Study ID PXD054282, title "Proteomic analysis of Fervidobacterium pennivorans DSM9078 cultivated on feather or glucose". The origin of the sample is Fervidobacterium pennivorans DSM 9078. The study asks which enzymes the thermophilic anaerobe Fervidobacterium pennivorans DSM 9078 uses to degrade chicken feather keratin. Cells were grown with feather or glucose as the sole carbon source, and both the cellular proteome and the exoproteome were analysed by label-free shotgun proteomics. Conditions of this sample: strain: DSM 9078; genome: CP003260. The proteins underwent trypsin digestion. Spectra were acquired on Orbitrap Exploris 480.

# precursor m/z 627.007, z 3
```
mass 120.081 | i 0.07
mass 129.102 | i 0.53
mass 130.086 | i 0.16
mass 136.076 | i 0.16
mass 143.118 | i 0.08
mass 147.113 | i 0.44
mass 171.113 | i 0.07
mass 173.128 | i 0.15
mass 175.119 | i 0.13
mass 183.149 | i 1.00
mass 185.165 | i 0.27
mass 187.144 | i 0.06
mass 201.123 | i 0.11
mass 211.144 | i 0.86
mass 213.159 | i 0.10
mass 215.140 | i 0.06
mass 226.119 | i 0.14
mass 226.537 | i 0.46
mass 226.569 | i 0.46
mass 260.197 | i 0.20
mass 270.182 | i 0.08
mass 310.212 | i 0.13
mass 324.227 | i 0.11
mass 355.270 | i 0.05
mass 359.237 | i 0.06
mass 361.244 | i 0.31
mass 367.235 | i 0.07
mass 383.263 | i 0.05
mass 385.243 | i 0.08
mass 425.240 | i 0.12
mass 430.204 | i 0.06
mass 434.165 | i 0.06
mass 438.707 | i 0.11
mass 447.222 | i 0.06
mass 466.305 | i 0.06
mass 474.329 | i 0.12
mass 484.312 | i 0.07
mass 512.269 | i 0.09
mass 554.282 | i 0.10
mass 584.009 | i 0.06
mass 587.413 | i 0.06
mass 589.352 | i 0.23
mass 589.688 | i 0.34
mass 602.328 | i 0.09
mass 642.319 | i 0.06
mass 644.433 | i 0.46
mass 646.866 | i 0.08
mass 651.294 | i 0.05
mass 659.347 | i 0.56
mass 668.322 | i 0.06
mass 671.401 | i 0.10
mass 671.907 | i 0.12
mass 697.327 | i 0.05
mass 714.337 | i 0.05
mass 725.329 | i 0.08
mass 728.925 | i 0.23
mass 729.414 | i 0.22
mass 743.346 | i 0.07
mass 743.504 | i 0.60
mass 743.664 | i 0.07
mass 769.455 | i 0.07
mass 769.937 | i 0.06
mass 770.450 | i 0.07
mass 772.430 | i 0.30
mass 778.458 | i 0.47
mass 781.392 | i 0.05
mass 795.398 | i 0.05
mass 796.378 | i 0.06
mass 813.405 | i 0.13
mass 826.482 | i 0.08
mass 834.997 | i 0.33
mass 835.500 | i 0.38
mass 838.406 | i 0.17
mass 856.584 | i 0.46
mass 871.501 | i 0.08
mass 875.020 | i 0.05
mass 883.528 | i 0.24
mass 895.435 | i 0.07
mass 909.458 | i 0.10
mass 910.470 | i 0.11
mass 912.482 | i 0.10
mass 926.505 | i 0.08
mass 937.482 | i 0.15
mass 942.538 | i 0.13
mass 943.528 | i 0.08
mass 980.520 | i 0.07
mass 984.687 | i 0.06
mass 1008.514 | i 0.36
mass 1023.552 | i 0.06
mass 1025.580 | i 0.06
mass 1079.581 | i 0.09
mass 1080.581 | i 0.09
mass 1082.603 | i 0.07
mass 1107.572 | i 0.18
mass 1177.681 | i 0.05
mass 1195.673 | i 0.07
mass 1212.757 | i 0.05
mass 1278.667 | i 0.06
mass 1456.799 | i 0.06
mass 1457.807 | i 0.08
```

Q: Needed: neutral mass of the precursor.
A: Subtract 1.00728 from the m/z and multiply the result by 3: 1877.999 Da.

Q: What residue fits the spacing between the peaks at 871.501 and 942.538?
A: They sit 71.037 apart, and that matches alanine (A) (residue mass 71.037).

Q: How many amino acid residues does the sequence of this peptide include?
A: The peptide has 16 residues.

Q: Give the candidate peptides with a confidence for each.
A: YFREEIVAVLGNELAR, probability 99%

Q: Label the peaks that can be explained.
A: Imm-F = 120.08, Imm-Y = 136.08, y1 = 175.12, y3 = 359.24, y5 = 602.33, y6-17 = 642.32, y6 = 659.35, a5 = 697.33, b5 = 725.33, y7 = 772.43, b6 = 838.41, y8 = 871.50, b7 = 937.48, y9 = 942.54, a8 = 980.52, b8 = 1008.51, b9 = 1107.57
Probably mixed in: LPLVDENNKLVGLITIK (3+, m/z 627.05): y1 = 147.11, b2 = 211.14, y2 = 260.20, b3 = 324.23, y3 = 361.24, y4 = 474.33, y5 = 587.41, y6 = 644.43, y7 = 743.50, y8 = 856.58, y9 = 984.69, b9 = 1023.55